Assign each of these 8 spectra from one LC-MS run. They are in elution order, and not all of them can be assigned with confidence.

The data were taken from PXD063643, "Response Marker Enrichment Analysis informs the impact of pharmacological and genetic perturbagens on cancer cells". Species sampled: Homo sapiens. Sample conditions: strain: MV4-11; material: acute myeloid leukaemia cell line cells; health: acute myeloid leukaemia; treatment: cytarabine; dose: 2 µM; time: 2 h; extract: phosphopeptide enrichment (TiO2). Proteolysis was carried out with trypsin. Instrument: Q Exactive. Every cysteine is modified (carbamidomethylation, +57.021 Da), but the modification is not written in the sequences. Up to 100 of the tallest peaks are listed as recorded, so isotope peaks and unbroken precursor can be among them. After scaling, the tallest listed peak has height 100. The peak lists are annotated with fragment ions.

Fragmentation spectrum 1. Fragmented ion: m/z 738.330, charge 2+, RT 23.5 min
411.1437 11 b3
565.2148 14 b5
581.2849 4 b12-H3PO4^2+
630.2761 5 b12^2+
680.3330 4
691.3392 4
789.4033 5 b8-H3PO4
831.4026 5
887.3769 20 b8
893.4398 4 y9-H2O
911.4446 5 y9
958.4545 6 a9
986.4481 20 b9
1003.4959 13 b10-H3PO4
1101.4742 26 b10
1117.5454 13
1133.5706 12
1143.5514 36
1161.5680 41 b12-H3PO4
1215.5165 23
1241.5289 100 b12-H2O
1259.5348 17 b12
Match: SRS[Phospho]PGPPQVDGTPT (0.75) / S[Phospho]RSPGPPQVDGTPT (0.15)
Positional isomers that this scan does not fully resolve.

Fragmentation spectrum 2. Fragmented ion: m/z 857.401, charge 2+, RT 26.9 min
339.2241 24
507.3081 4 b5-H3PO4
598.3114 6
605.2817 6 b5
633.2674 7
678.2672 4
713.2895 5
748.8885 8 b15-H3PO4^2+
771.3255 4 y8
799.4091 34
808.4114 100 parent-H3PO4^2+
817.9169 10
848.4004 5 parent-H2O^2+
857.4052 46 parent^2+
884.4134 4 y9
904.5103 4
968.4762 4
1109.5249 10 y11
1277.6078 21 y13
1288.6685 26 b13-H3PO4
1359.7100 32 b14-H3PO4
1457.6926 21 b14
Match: RLS[Phospho]PAPQLGPSSDAHT (0.90)

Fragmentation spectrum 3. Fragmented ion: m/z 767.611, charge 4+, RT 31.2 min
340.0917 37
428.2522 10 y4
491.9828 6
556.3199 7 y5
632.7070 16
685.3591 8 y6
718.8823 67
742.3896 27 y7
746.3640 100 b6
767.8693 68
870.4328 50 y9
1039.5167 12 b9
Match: RPQYSNPPVQGEVMEGADNQGAGEQGRPV (0.60) / something else (0.40)

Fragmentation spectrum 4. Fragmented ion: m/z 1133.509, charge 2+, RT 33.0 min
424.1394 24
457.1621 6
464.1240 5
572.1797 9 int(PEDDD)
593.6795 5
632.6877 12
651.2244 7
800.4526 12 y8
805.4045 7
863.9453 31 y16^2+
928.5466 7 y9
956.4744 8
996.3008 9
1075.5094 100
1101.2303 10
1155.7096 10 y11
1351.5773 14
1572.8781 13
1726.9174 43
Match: QES[Phospho]DPEDDDVKKPALQSSVV (0.90)

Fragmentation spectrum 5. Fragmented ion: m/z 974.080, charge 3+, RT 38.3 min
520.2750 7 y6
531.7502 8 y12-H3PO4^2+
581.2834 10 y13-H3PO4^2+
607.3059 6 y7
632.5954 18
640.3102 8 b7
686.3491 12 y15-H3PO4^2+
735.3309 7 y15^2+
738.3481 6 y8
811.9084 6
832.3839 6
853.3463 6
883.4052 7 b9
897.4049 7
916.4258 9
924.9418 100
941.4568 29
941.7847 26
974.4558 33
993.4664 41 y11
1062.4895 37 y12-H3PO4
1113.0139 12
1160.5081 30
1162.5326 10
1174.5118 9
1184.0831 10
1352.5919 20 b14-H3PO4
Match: SHSTGGLQDTGNQS[Phospho]PLVS[Phospho]PSAMSSSAAGK selected as M+1 (0.70) / SHSTGGLQDT[Phospho]GNQSPLVS[Phospho]PSAMSSSAAGK selected as M+1 (0.10) / something else (0.20)
Positional isomers that this scan does not fully resolve.

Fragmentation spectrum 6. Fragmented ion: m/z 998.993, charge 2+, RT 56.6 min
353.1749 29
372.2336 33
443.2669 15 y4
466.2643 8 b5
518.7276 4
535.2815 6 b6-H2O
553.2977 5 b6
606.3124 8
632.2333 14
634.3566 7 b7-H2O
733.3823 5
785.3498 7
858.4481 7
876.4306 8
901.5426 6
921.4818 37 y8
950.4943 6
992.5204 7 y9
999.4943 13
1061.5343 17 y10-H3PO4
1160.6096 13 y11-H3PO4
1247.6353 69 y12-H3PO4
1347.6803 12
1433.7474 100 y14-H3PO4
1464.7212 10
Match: PSPAISVSVS[Phospho]APAFYAPQK (0.95)

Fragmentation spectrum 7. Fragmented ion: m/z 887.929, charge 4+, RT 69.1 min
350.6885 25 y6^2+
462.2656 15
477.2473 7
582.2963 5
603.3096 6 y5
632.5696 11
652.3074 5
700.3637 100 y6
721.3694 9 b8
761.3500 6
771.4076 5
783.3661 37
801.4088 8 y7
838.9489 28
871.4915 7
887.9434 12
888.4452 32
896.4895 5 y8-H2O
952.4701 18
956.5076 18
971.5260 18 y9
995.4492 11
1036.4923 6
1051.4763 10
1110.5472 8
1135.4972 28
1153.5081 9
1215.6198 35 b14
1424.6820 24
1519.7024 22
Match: GAMPPAPVPAGTPAPPGPATMM[Oxidation]PDGT[Phospho]LGLTPPTTER selected as M+1 (0.35) / GAMPPAPVPAGTPAPPGPAT[Phospho]M[Oxidation]MPDGTLGLTPPTTER selected as M+1 (0.10) / GAMPPAPVPAGTPAPPGPAT[Phospho]MM[Oxidation]PDGTLGLTPPTTER selected as M+1 (0.10) / something else (0.45)
Positional isomers that this scan does not fully resolve.

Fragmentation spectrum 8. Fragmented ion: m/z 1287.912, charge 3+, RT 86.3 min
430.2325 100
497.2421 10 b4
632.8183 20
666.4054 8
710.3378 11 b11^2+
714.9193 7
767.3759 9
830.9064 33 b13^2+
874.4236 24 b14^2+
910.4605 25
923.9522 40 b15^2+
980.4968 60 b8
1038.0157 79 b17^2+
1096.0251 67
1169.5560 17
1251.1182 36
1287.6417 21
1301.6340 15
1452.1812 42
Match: NRPEERPTFEYIQSVLDDFY[Phospho]TATESQYQQQP selected as M+2 (0.20) / NRPEERPTFEYIQSVLDDFYTATESQY[Phospho]QQQP selected as M+2 (0.20) / NRPEERPTFEYIQSVLDDFYTATES[Phospho]QYQQQP selected as M+2 (0.05) / something else (0.55)
Positional isomers that this scan does not fully resolve.